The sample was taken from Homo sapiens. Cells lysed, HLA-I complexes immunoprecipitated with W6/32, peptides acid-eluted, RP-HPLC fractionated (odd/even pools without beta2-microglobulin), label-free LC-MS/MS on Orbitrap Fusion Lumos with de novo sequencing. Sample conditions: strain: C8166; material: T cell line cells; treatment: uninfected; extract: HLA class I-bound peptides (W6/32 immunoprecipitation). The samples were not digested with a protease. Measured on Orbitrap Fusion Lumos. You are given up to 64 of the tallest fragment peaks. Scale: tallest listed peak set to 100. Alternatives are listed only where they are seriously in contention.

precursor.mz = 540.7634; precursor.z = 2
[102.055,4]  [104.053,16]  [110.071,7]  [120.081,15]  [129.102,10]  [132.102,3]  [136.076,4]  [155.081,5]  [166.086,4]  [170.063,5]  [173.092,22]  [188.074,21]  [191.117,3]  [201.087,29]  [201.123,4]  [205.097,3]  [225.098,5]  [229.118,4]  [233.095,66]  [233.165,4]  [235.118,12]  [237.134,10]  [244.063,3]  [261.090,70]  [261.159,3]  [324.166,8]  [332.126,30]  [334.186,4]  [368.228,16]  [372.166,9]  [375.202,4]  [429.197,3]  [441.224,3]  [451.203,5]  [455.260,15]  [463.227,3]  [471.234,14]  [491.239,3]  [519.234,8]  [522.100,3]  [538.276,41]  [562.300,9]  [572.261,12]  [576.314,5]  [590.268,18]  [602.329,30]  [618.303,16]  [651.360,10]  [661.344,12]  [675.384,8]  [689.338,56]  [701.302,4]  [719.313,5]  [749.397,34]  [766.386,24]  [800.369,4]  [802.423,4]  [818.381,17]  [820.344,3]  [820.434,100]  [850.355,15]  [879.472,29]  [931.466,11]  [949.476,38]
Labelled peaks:
102.055: imm(E)
104.053: imm(M)
110.071: imm(H)
120.081: imm(F)
132.102: y1+
173.092: internal-EA-CO
201.087: internal-EA
225.098: internal-SH
233.095: a2+
237.134: internal-HV
261.090: b2+
324.166: internal-SHV
332.126: b3+
368.228: y3+
372.166: internal-FSH
375.202: y6++
455.260: y4+
471.234: internal-FSHV
519.234: internal-FFSH
602.329: y5+
749.397: y6+
802.423: y7-H2O+
820.434: y7+
850.355: b7+
931.466: y8-H2O+
949.476: y8+
Proposed peptide: MEAFFSHVL (0.99)
Monoisotopic mass: 1079.5110 Da
Precursor error: +1.2 ppm
Backbone bonds with an ion: 8 of 8
Protein: Leucine-rich repeat-containing protein 41 (LRRC41, Q15345)
Location: 129-137
Measured neutral mass: 1079.512 Da
Stretches of unproven order: none